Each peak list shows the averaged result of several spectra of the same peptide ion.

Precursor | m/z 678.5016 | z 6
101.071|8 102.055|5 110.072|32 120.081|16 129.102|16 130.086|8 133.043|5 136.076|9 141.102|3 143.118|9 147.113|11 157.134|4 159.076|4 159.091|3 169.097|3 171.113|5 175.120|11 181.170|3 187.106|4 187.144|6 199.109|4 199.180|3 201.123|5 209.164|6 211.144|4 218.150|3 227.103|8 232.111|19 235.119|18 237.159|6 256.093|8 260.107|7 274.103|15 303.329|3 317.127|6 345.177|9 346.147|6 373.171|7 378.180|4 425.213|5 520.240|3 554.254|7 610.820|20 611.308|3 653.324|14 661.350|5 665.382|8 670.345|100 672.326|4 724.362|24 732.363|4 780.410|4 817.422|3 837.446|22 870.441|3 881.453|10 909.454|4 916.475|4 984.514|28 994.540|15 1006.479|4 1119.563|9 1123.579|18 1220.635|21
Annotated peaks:
101.071	immonium Q
102.055	immonium E
110.072	immonium H
120.081	immonium F
129.102	y1-18
130.086	y1-17
133.043	a1
147.113	y1
159.091	immonium W
201.123	y2-17
218.150	y2
232.111	a2
260.107	b2
317.127	b3
378.180	y3
732.363	y18^3
870.441	b15-17^2
Candidate sequences:
1. C(cam)VGIQNEQLVHHDIIDAIENM(ox)KRPFKGDWLDC(cam)AK, probability 55%

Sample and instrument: The sample was obtained from Escherichia coli. Peptide fragmentation: HCD.